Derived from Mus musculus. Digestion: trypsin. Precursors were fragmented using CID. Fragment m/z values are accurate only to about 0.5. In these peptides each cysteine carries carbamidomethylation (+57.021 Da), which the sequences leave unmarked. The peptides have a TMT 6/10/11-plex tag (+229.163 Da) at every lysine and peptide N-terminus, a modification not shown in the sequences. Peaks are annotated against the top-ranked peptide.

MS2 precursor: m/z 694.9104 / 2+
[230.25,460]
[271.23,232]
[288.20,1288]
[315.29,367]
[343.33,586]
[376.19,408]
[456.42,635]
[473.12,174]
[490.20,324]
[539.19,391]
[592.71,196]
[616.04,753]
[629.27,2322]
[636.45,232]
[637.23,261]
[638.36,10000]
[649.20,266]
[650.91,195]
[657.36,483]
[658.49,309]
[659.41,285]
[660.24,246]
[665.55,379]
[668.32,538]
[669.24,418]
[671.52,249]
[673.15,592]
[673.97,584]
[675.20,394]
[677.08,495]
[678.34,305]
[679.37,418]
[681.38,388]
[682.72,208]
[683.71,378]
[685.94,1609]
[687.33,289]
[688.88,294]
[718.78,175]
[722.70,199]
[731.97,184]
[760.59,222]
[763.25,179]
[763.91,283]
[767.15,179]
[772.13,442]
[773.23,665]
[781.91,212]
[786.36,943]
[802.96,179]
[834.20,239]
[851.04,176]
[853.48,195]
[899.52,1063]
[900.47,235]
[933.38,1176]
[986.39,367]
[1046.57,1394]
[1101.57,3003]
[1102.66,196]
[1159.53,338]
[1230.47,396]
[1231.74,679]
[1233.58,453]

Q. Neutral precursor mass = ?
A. Subtract 1.00728 from the m/z and multiply the result by 2: 1387.806 Da.

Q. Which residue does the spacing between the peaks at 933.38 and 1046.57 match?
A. For a gap of 113.19, the match is leucine or isoleucine (L/I), with residue mass 113.08.

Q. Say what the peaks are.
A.
288.20	y2 +RL
490.20	y4 +SD
933.38	y8
1046.57	y9 +L
343.33	b1 +L
456.42	b2 +L
673.15	b4 +CG
786.36	b5 +L
899.52	b6 +L
986.39	b7 +S
1101.57	b8 +D
629.27	b9^2 +R
271.23	y2-NH3
315.29	a1
685.94	precursor-H2O^2
900.47	b6+i
1102.66	b8+i

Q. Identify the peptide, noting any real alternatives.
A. LLCGLLSDRL (99%)

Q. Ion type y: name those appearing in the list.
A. y2, y4, y8 and y9.